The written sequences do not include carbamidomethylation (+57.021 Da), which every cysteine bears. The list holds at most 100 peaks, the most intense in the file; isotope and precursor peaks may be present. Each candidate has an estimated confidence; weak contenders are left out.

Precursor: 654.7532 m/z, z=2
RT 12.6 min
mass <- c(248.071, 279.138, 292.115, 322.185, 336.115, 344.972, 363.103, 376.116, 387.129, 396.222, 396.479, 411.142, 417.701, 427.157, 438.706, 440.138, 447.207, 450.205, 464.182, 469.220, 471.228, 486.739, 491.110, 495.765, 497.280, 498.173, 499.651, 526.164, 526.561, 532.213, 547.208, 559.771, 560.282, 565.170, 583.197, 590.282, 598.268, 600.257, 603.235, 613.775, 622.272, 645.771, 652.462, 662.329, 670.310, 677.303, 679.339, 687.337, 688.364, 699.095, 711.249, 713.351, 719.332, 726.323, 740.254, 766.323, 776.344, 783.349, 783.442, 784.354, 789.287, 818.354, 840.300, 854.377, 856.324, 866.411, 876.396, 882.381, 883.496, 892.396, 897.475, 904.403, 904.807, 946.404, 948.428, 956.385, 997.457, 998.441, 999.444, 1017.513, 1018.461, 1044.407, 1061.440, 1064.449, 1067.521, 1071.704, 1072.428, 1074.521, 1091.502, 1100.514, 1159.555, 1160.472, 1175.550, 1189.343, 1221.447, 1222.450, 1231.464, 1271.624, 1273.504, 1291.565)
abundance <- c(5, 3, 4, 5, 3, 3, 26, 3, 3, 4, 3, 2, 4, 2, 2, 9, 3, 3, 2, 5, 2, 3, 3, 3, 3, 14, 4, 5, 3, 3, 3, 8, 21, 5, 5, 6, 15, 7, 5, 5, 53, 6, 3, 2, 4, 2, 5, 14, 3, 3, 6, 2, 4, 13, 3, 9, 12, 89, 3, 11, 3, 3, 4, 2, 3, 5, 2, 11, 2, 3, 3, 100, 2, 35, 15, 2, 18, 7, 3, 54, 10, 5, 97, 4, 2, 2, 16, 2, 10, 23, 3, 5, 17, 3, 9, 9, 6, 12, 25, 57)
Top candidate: SCDYGQEM(+15.99)FR
Match confidence: firm
Elemental formula: C53H77N15O20S2
Precursor error: +0.6 ppm
Intensity explained: 34%
Cleavages seen: 8 of 9
Neutral mass: 1307.492 Da
Residues the ladder does not order: F9-R10
Explained peaks: y2 = 322.185, y3 = 469.220, y4 = 598.268, y5 = 726.323, y6 = 783.349, y7 = 946.404, y8 = 1061.440, y9 = 1221.447, b2 = 248.071, b3 = 363.103, b4 = 526.164, b6 = 711.249, b7 = 840.300, y5-CH4SO = 662.329, y6-NH3 = 766.323, y8-NH3 = 1044.407, b5-H2O = 565.170, int. DYGQ = 464.182, y6 isotope = 784.354, y9 isotope = 1222.450

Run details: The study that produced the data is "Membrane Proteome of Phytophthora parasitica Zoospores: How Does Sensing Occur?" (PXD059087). This sample is of Phytophthora nicotianae origin. Sample conditions: material: zoospore flagella membrane fraction; time: zoospore stage; medium: V8 liquid medium, then 2% water agar for 7 days, zoospores released in water; extract: membrane-enriched (Mem-PER), SDS-PAGE gel band in-gel tryptic digest. Proteins were proteolysed with trypsin. MS used: timsTOF Pro.